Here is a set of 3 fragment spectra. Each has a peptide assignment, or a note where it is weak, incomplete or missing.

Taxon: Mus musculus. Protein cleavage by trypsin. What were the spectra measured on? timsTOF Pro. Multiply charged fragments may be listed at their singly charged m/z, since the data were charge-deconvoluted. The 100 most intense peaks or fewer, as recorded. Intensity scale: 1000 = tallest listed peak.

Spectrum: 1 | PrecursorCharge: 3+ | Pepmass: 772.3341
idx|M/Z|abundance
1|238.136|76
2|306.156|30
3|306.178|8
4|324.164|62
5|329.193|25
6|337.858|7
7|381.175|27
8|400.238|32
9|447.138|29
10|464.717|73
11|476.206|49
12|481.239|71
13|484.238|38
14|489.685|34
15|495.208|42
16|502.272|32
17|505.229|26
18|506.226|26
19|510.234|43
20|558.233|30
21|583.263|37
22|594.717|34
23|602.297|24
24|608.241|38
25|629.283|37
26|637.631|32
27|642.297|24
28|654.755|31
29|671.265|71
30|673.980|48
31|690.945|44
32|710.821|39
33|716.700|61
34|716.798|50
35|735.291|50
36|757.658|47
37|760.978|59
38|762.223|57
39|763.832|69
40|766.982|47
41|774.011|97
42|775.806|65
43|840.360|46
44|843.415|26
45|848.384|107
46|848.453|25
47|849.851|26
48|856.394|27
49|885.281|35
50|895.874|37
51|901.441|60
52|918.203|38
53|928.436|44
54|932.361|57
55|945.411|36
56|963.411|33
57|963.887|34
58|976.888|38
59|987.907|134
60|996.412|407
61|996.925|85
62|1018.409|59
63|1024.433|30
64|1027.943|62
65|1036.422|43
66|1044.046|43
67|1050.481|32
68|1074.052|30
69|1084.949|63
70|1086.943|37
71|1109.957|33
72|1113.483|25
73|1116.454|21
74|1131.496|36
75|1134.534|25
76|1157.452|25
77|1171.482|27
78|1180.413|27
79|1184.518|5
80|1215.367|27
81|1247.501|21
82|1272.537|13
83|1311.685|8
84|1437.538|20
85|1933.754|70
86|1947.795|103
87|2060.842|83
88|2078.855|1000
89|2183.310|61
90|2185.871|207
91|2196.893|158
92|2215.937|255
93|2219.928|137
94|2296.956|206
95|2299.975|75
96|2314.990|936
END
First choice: no peptide assigned
Precursor neutral mass: 2313.980 Da

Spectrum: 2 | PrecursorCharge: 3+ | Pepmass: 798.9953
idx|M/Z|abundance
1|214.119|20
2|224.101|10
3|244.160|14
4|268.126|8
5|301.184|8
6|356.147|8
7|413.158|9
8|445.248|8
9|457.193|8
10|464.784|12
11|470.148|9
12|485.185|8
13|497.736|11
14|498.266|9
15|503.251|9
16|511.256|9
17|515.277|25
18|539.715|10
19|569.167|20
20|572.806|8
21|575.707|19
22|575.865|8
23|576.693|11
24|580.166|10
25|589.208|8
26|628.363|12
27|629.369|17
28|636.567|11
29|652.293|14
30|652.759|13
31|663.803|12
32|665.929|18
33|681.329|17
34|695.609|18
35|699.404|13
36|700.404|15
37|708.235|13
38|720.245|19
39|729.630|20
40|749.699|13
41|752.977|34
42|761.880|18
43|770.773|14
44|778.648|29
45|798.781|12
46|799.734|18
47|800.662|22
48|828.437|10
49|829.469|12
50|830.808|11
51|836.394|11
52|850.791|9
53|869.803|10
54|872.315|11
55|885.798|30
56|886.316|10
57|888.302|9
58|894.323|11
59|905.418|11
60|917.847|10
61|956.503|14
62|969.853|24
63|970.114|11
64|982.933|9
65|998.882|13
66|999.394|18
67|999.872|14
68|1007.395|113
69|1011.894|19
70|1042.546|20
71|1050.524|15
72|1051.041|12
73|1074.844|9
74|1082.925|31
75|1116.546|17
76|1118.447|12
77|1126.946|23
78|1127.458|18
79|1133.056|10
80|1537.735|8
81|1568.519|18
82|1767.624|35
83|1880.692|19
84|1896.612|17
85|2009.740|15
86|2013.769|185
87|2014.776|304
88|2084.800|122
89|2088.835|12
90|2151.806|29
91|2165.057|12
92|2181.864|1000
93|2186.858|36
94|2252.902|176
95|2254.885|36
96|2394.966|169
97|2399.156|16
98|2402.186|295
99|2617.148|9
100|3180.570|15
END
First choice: AAAPAPEEEMDEC[Carbamidomethyl]EQALAAEPK, carrying a calcium ion in place of two protons (+37.947 Da) at an undetermined site (very likely, 90%)
Precursor neutral mass: 2393.964 Da
Peak identities: 214.12 -> b3, 244.16 -> y2, 515.28 -> y5, 628.36 -> y6, 699.40 -> y7, 886.32 -> b9-H2O, 956.50 -> y9, 998.88 -> y17-NH3^2+, 1007.40 -> y17^2+, 1082.93 -> y19-NH3^2+, 1116.55 -> y10, 1118.45 -> y20-NH3^2+, 1126.95 -> y20^2+, 1568.52 -> b14, 1767.62 -> b16, 1880.69 -> b17, 2013.77 -> y17, 2014.78 -> y17 isotope, 2084.80 -> y18, 2151.81 -> b20, 2181.86 -> y19, 2252.90 -> y20, 2394.97 -> precursor

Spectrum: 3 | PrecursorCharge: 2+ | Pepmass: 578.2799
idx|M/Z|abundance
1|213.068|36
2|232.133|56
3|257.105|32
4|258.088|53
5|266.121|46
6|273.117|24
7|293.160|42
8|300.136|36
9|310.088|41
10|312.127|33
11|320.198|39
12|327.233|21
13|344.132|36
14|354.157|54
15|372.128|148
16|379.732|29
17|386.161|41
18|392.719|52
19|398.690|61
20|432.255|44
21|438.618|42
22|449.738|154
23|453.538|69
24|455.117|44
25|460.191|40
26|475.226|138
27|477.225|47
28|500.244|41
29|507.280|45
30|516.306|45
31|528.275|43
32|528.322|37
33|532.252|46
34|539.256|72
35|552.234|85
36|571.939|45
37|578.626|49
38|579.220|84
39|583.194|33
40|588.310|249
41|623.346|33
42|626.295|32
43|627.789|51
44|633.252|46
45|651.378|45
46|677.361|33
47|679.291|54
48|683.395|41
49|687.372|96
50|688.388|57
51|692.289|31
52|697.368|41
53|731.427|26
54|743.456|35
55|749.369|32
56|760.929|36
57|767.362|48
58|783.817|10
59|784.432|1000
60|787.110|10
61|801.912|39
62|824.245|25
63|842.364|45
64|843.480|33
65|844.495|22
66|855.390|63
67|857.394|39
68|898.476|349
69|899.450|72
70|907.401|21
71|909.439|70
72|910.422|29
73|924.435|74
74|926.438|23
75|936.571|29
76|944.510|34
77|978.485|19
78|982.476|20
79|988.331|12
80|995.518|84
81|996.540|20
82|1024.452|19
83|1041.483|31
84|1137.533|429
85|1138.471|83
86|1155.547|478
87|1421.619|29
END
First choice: C[Carbamidomethyl]PNPVLQN[Deamidated]GR (very likely, 90%); C[Carbamidomethyl]PNPVLQ[Deamidated]NGR (long shot, 5%)
These differ only in where the modification sits.
Bonds covered: 7 of 9
Precursor neutral mass: 1154.545 Da
Peak identities, taking the likeliest candidate: 258.09 -> b2, 344.13 -> a3, 372.13 -> b3, 392.72 -> y7^2+, 449.74 -> y8^2+, 475.23 -> y4, 588.31 -> y5, 687.37 -> y6, 784.43 -> y7, 898.48 -> y8, 907.40 -> b8-NH3, 924.44 -> b8, 978.49 -> y9-NH3, 995.52 -> y9